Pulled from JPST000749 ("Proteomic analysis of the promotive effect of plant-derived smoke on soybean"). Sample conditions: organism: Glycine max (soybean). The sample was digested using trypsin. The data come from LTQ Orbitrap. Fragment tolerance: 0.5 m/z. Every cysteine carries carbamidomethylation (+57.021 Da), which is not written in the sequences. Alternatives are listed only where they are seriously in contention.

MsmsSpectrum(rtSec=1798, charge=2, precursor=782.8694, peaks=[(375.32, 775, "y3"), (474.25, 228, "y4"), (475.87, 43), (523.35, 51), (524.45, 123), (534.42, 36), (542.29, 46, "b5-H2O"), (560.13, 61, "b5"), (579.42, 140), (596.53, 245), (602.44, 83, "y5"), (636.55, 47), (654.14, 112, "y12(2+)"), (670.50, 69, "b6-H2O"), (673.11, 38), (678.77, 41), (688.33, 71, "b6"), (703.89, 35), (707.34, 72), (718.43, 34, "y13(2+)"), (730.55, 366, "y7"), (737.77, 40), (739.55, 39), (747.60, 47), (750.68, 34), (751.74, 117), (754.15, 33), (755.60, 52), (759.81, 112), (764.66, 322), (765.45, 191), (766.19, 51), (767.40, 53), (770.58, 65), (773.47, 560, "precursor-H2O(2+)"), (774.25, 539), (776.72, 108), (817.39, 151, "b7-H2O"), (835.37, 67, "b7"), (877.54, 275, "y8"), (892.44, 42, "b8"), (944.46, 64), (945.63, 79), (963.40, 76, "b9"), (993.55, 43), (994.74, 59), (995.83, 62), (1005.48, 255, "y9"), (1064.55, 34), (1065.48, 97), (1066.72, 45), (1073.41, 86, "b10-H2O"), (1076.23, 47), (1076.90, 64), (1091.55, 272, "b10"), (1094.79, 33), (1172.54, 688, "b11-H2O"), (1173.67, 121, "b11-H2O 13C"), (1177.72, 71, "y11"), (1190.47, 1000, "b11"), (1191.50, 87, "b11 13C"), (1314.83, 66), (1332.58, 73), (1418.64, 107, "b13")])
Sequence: EEETAQFGAQVPMK, probability 99%
Calculated monoisotopic mass: 1563.7239 Da
Precursor error: +0.2 ppm
Matched intensity: 62%